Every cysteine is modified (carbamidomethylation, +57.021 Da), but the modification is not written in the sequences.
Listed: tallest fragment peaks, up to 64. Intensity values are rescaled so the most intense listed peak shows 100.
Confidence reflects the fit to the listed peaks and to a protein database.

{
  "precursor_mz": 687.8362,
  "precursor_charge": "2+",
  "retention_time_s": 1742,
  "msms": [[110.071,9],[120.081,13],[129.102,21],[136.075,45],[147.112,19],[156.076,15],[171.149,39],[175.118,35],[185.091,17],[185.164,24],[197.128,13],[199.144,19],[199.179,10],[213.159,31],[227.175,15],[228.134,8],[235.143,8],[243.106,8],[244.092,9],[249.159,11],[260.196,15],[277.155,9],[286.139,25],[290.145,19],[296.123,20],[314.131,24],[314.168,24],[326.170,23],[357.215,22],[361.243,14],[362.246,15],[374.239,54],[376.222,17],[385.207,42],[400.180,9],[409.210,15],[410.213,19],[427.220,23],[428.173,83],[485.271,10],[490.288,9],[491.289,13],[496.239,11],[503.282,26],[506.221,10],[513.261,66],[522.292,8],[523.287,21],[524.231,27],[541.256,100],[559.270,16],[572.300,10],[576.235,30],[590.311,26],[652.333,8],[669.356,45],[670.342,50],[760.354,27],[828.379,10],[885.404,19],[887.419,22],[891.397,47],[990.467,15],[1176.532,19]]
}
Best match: VVDAVMAIGNDDR (confidence 99%)
Formula: C56H95N17O21S; Monoisotopic mass: 1373.6609 Da; Backbone bonds with an ion: 8 of 12; Protein's organism: Arabidopsis thaliana; Precursor neutral mass: 1373.658 Da; Specificity: one end was not made by the enzyme
Matched peaks: 891.397 [y8]; 385.207 [b4]; 171.149 [a2]; 175.118 [y1]; 576.235 [y5]; 760.354 [y7]; 286.139 [VDA internal]; 314.168 [b3]; 357.215 [a4]; 1176.532 [y11]; 290.145 [y2]; 199.144 [b2]; 990.467 [y9]; 400.180 [IGND internal]

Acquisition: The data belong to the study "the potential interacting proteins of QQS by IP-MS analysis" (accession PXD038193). Sample: Arabidopsis thaliana. Proteins were proteolysed with trypsin. The spectra come from LTQ, and fragmentation was by HCD.